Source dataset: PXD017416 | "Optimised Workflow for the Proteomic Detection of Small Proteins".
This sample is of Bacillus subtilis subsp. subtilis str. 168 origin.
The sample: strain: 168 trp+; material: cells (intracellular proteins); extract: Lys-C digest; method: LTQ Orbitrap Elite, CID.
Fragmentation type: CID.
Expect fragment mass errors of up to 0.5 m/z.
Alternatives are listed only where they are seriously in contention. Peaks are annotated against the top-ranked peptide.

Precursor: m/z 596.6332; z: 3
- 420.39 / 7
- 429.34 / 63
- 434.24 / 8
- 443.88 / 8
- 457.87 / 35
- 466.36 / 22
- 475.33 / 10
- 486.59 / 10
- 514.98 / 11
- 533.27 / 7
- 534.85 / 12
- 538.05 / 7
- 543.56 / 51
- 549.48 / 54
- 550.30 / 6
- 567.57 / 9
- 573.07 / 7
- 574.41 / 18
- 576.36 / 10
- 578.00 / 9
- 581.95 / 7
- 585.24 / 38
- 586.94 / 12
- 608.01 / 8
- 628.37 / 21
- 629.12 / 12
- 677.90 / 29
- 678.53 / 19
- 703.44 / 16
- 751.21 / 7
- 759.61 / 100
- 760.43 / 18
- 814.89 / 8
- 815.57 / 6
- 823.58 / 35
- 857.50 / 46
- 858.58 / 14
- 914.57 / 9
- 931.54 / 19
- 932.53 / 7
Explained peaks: 420.39 -> y8-H2O++, 429.34 -> y8++, 434.24 -> b4, 466.36 -> b8++, 475.33 -> y4, 486.59 -> y9++, 514.98 -> b9++, 533.27 -> b5, 543.56 -> b10++, 549.48 -> y14+++, 573.07 -> y15+++, 574.41 -> y5, 608.01 -> b11++, 628.37 -> y11++, 677.90 -> y12++, 703.44 -> y6, 759.61 -> y13++, 760.43 -> y7, 823.58 -> y14++, 857.50 -> y8, 858.58 -> y8 iso1, 914.57 -> b8-NH3, 931.54 -> b8, 932.53 -> b8 iso1
Ranked matches:
* AAQYVRQNPGEVC[+57.0215]PAK (almost certain)
Modifications: carbamidomethylation on C13; Theoretical neutral mass: 1786.8785 Da; Share of listed intensity explained: 74%; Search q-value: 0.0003; Protein match: Alkyl hydroperoxide reductase C (ahpC, P80239); Taxon: Bacillus subtilis